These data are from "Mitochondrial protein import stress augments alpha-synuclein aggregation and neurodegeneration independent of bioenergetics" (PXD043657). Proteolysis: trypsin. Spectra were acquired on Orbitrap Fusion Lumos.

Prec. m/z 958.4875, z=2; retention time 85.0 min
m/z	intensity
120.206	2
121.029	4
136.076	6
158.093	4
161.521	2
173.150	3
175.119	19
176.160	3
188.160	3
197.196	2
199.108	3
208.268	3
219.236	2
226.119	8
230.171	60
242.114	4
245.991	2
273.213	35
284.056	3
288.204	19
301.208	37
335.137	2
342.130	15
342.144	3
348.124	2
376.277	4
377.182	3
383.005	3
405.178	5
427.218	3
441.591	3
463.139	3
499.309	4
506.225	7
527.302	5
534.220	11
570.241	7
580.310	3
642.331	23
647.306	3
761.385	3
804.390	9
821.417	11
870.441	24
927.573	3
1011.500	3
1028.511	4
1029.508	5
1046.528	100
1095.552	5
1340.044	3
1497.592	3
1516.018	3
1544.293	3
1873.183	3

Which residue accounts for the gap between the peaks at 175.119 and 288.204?
Observed difference: 113.085. Matching residue: leucine or isoleucine (L/I). Residue mass: 113.084.

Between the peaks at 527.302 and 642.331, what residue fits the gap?
A residue mass of 115.027, that of aspartate (D), matches the observed gap of 115.029.

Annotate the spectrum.
175.119 y1 | 288.204 y2 | 580.310 y4 | 821.417 y7 | 1046.528 y9 | 301.208 b1 | 527.302 b3 | 642.331 b4 | 870.441 b6 | 1095.552 b8 | 158.093 y1-NH3 | 804.390 y7-NH3 | 1028.511 y9-H2O | 1029.508 y9-NH3 | 273.213 a1 | 499.309 a3 | 226.119 PQ internal | 242.114 PGS internal | 342.130 PED internal | 405.178 PGSY internal | 534.220 PGSYE internal | 570.241 PEDID internal | 647.306 PGSYEI internal | 136.076 Imm-Y | 230.171 intact tag

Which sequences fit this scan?
[TMT6plex]-APEDIDPQPGSYEIR, 0.99

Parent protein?
Heme-binding protein 2 (Hebp2, Q9WU63), residues 27 to 41.

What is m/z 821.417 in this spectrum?
Identity of m/z 821.417: y7 - the last 7 residues (PGSYEIR), charge 1+.

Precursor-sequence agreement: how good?
The deviation from the calculated m/z of 958.4836 is +4.1 ppm.

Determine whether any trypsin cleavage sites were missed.
No.